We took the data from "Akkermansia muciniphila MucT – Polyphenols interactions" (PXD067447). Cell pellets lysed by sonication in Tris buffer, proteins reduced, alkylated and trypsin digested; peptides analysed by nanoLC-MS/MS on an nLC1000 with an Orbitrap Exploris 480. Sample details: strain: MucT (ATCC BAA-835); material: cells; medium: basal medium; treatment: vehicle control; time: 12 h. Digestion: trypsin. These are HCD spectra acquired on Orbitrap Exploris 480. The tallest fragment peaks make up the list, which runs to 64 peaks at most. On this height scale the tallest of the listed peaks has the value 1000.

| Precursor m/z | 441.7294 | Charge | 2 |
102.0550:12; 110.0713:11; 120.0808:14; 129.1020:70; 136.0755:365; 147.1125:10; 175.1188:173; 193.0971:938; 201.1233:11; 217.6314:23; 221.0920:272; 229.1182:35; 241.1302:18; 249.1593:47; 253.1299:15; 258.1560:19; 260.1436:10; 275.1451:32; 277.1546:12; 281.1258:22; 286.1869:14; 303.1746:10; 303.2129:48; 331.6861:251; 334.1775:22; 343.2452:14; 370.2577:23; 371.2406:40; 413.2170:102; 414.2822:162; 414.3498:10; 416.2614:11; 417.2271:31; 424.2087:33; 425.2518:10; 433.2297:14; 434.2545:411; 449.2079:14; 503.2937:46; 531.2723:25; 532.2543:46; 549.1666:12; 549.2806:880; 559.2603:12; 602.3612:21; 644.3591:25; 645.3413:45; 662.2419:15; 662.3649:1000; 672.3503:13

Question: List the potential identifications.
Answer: GYLDMKR (confidence 99%)

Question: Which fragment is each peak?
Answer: 175.1188 = y1 | 303.2129 = y2 | 434.2545 = y3 | 549.2806 = y4 | 275.1451 = y4²⁺ | 662.3649 = y5 | 331.6861 = y5²⁺ | 413.2170 = y6²⁺ | 221.0920 = b2 | 334.1775 = b3 | 286.1869 = y2-NH3 | 417.2271 = y3-NH3 | 531.2723 = y4-H2O | 532.2543 = y4-NH3 | 644.3591 = y5-H2O | 645.3413 = y5-NH3 | 193.0971 = a2 | 201.1233 = LD-CO internal | 229.1182 = LD internal | 249.1593 = YL-CO internal | 260.1436 = MK internal | 277.1546 = YL internal | 136.0755 = immonium Y

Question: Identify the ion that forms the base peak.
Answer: For m/z 662.3649, the assignment is y5: the last 5 residues (LDMKR), charge 1+.

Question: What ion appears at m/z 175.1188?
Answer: The ion observed at m/z 175.1188 is y1. It represents the last residue (R), charge 1+.

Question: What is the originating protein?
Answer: OmpA/MotB domain protein (Amuc_0682, B2UPY4), residues 159 to 165.